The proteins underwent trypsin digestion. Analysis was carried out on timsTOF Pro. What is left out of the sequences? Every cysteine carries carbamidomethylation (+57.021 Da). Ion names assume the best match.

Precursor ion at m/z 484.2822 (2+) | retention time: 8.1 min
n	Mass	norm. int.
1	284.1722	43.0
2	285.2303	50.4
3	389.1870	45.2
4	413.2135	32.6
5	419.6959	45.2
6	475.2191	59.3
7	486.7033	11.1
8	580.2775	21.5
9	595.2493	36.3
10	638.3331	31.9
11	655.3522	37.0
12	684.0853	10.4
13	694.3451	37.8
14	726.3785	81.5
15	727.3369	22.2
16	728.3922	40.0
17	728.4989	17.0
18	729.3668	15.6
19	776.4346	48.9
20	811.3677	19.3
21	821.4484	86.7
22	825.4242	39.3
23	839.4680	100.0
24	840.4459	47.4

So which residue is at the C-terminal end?
That is lysine (K).

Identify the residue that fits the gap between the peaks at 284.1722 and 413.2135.
The gap equals 129.0413 and corresponds to glutamate (E), which has a residue mass of 129.0426.

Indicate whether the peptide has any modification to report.
No, there is none to report.

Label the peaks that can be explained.
y2+: 284.1722
y3+: 413.2135
y5+: 655.3522
y6+: 726.3785
y7+: 839.4680
b7+: 821.4484
a3+: 285.2303

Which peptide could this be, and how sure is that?
KIAIEEHK 99%